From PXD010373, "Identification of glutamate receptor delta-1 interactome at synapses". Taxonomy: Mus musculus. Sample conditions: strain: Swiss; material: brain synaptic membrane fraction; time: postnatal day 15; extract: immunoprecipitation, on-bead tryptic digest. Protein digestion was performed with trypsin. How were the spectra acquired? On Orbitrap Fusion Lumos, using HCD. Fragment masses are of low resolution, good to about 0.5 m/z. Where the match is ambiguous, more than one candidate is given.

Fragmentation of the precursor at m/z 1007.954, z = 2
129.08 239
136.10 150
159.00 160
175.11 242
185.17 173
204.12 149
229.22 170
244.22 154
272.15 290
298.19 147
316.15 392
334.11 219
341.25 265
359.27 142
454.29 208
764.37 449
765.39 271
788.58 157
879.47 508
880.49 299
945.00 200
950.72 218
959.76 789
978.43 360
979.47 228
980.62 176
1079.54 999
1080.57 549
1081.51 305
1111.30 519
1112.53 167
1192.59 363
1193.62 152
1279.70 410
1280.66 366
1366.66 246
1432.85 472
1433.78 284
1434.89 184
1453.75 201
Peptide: LDSMDSSSITVDSGFNSPR
Confidence: 99%
Calculated monoisotopic mass: 2013.8949 Da
Intensity explained: 59%
Bond coverage: 13 of 18
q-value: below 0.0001
Protein: Storkhead-box protein 2 (Stox2, Q499E5)
Position in protein: 844-862
Taxon: Mus musculus
Precursor neutral mass: 2013.893 Da
Order not shown by the fragments: L1-D2, M4-D5, S13-N16
Matched peaks:
  1079.54 y10
  1080.57 y10 M+1
  879.47 y8
  764.37 y7
  1279.70 y12
  316.15 b3
  1280.66 y12 M+1
  1192.59 y11
  978.43 y9
  880.49 y8 M+1
  272.15 y2
  765.39 y7 M+1
  341.25 y3-H2O
  1366.66 y13
  175.11 y1
  979.47 y9 M+1
  1453.75 y14
  229.22 b2
  1193.62 y11 M+1
  298.19 b3-H2O
  359.27 y3